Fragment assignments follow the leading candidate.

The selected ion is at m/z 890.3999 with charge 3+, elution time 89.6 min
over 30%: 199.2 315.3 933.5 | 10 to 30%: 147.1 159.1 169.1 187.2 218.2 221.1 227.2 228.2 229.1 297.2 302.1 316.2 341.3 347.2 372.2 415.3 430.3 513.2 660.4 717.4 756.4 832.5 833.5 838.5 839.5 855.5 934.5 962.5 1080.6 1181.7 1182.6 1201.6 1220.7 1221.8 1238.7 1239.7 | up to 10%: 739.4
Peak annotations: 147.1 [y1 +K]; 218.2 [y2 +A]; 315.3 [y3 +P]; 430.3 [y4 +D]; 717.4 [y6 +TE[Carbamidomethyl]]; 832.5 [y7 +D]; 933.5 [y8 +T]; 1080.6 [y9 +F]; 1181.7 [y10 +T]; 1238.7 [y11 +G]; 227.2 [b2 +LL]; 341.3 [b3 +N]; 756.4 [b6 +NWD]; 855.5 [b7 +V]; 1201.6 [b10 +C[Carbamidomethyl]AD]; 297.2 [y3-18]; 660.4 [y12-18^2]; 739.4 [b6-17]; 838.5 [b7-17]; 199.2 [a2]; 159.1 [Imm-W]; 833.5 [y7 M+1]; 839.5 [b7-17 M+1]; 934.5 [y8 M+1]; 1182.6 [y10 M+1]; 1239.7 [y11 M+1]
First choice: LLNNWDVC[Carbamidomethyl]ADMVGTFTDTE[Carbamidomethyl]DPAK, probability 0.35; or LLNNWDVC[Carbamidomethyl]ADMVGTFTD[Carbamidomethyl]TEDPAK, probability 0.35

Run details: The peptides come from proteins digested with trypsin. Ion dissociation was performed by HCD. Fragment m/z values are accurate only to about 0.5.